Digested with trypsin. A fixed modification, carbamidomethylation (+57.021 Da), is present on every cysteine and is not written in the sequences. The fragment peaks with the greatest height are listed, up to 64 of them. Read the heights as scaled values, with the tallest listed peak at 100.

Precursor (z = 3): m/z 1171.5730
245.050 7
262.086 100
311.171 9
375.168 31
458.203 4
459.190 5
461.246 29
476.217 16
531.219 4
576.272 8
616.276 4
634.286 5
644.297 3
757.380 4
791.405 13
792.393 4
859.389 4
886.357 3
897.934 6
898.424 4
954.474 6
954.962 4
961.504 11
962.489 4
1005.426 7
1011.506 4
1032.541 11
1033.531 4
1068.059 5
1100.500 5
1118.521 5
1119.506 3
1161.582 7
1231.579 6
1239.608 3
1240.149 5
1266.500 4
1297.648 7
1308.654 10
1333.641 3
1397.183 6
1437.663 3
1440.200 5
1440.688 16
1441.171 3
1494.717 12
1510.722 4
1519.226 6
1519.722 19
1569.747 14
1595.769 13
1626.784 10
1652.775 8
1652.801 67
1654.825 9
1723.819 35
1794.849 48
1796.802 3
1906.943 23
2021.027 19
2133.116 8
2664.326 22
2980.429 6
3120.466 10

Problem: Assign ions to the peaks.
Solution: {"461.246": "y4", "576.272": "y5 +D", "791.405": "y7 +SK", "961.504": "y9 +GI", "1032.541": "y10 +A", "1161.582": "y11 +E", "1308.654": "y12 +F", "1494.717": "y14 +GE", "1595.769": "y15 +T", "1652.775": "y16 +G", "1723.819": "y17 +A", "1794.849": "y18 +A", "897.934": "y18++", "954.474": "y19++ +I", "2021.027": "y20 +I", "2664.326": "y26", "1440.200": "y28++ +SQ", "262.086": "b2 +NM(ox)", "375.168": "b3 +I", "476.217": "b4 +T", "634.286": "b6 +GT", "1266.500": "b12", "1510.722": "y30-NH3++", "311.171": "b3-CH4SO", "458.203": "b4-H2O", "459.190": "b4-NH3", "616.276": "b6-H2O"}

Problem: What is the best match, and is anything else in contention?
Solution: NM(ox)ITGTSQADCAILIIAAGTGEFEAGISKDGQTR
Probability: 0.99
Other contenders: none close

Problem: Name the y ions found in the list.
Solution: y4, y5, y7, y9, y10, y11, y12, y14, y15, y16, y17, y18, y19, y20, y26 and y28.

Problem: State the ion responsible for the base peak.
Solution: You are looking at b2 at m/z 262.086, which corresponds to the first 2 residues (NM), charge 1+.